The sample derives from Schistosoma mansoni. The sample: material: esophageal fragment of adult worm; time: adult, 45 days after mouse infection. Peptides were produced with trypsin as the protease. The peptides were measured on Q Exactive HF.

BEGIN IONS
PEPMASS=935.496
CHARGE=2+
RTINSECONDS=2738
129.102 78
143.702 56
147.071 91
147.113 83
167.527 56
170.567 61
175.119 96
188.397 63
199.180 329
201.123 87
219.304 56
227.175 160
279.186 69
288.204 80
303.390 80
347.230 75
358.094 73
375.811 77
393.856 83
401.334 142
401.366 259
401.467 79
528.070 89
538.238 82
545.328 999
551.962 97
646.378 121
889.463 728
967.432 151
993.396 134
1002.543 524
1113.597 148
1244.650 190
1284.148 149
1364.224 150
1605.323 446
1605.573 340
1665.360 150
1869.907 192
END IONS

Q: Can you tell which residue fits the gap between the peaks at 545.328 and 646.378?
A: The gap amounts to 101.050; the matching residue is threonine (T) at residue mass 101.048.

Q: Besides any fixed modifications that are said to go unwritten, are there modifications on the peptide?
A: No.

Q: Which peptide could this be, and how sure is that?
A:
1. LISPTNNQIENTPTSLK, probability 0.99

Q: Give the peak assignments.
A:
ion	m/z
y5	545.328
y8	889.463
y9	1002.543
a2	199.180
y11	1244.650
b2	227.175
y6	646.378
int. IS	201.123
y1	147.113
y1-H2O	129.102
y3	347.230

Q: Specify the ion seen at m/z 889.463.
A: The m/z 889.463 peak is y8, meaning the last 8 residues (ENTPTSLK), charge 1+.

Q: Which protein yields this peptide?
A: Dynamin-associated protein, putative (A0A3Q0KML6), residues 1021 to 1037 (not unique: other genes encoding it, 1).

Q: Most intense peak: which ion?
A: The ion at m/z 545.328 is y5, corresponding to the last 5 residues (PTSLK), charge 1+.

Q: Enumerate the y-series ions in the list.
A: y1, y3, y5, y6, y8, y9 and y11.